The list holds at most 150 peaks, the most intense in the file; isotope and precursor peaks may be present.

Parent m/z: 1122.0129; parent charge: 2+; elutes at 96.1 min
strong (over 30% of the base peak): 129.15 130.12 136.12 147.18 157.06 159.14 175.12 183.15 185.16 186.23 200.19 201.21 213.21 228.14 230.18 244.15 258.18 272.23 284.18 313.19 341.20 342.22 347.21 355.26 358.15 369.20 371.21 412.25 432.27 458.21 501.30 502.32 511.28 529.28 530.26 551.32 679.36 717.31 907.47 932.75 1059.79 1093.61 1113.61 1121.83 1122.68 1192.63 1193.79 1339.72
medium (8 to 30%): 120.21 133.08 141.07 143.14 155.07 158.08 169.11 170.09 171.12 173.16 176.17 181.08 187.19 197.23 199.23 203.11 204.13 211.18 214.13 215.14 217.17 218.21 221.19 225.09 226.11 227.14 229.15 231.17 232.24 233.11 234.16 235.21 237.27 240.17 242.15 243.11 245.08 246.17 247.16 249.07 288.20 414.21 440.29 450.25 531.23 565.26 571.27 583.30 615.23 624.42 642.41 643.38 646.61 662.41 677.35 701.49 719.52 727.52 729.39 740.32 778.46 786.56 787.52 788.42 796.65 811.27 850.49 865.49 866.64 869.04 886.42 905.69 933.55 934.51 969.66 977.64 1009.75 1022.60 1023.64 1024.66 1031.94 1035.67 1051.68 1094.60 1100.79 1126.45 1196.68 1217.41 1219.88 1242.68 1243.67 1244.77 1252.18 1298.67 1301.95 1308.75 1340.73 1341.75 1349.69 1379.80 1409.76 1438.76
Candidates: {"WC[+57.0215]TDNGAVFVADEVQTGFAR": 0.99}
Mods: carbamidomethylation on C2
Intensity explained: 18%
Protein match: 4-aminobutyrate aminotransferase (gabT, I7FWM6)
Location: 252-271
Assigned peaks: 120.21 imm(F), 175.12 y_1, 228.14 y_2-18, 246.17 y_2, 347.21 b_2, 432.27 y_4-18, 450.25 y_4, 551.32 y_5, 677.35 b_5, 679.36 y_6, 717.31 b_6-17, 778.46 y_7, 886.42 b_8-18, 907.47 y_8, 1022.60 y_9, 1093.61 y_10, 1094.60 y_10 iso1, 1192.63 y_11, 1339.72 y_12, 1340.73 y_12 iso1, 1438.76 y_13

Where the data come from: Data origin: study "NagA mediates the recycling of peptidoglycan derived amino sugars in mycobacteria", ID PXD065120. The sample under study is from Mycolicibacterium smegmatis. Sample details: material: whole cells; medium: Middlebrook 7H9; time: mid-exponential phase (OD600 0.8); genotype: wild type. The protease here was trypsin. Measured on Orbitrap Fusion. Expect fragment mass errors of up to 0.5 m/z.